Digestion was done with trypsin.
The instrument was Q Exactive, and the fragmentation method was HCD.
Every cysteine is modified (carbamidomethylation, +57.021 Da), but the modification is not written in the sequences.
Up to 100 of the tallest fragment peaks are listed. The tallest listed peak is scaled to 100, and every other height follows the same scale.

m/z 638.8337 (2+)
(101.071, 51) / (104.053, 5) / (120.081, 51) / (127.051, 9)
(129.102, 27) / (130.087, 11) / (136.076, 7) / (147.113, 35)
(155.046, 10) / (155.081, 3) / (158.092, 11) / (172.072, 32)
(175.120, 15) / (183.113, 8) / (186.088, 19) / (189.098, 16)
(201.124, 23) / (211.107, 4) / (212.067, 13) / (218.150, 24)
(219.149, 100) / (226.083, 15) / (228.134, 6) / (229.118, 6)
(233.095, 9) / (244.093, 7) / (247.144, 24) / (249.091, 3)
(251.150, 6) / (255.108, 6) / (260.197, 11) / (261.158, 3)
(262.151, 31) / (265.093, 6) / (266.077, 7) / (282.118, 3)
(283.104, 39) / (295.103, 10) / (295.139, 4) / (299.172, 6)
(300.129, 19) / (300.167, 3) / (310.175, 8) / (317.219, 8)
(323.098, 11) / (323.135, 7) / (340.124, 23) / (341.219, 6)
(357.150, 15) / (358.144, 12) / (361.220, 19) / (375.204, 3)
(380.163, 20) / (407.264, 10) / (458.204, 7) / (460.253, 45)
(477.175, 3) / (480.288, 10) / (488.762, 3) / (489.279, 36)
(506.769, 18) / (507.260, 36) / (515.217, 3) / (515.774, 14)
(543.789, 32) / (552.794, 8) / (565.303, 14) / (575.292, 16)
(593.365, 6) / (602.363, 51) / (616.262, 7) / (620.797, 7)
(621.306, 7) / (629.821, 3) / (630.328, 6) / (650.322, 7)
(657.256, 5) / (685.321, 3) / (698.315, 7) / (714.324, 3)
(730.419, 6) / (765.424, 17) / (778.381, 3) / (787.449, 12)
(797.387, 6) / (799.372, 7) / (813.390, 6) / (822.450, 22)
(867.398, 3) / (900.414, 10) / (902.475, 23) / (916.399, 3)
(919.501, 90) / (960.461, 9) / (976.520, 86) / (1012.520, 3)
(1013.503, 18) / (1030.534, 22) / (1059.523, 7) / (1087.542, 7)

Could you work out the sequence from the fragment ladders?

With m/z 638.8337 and charge 2+, the precursor has a neutral mass of 1275.653 Da.

The y series is read from the C-terminus and starts from water plus a proton (19.018):
y1 147.113: +128.095 = K
y2 218.150: +71.037 = A
y3 317.219: +99.069 = V
y4 480.288: +163.069 = Y
y5 593.365: +113.077 = L/I
y6 730.419: +137.054 = H
y7 787.449: +57.030 = G
y8 902.475: +115.026 = D
y9 1030.534: +128.059 = Q
MH+ - last y ion: 246.13 = possibly F + V

b series read N-terminus first; origin at a proton (1.007):
b2 247.144: +246.137 = possibly F + V
b3 375.204: +128.060 = Q
b? 797.387: +422.183 = an unresolved gap
b? 960.461: +163.074 = Y
b? 1059.523: +99.062 = V
Last b -> MH+ - H2O (whole peptide): 199.13 = possibly A + K

From these steps alone: [246.137 Da]QDGHLYVAK. L stands for leucine or isoleucine, which have the same mass.

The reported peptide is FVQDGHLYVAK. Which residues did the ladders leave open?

Gap 246.137 -> FV (246.137)
Peptide mass: 1275.661 Da (calculated).

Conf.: 0.90
Peak identities: 101.071 -> Q immonium, 120.081 -> F immonium, 129.102 -> y1-H2O, 130.087 -> y1-NH3, 136.076 -> Y immonium, 147.113 -> y1, 201.124 -> y2-NH3, 218.150 -> y2, 219.149 -> a2, 247.144 -> b2, 317.219 -> y3, 375.204 -> b3, 480.288 -> y4, 506.769 -> y9-H2O^2, 507.260 -> y9-NH3^2, 515.774 -> y9^2, 565.303 -> y10^2, 593.365 -> y5, 630.328 -> prec-NH3^2, 730.419 -> y6, 787.449 -> y7, 797.387 -> b7, 902.475 -> y8, 960.461 -> b8, 1012.520 -> y9-H2O, 1013.503 -> y9-NH3, 1030.534 -> y9, 1059.523 -> b9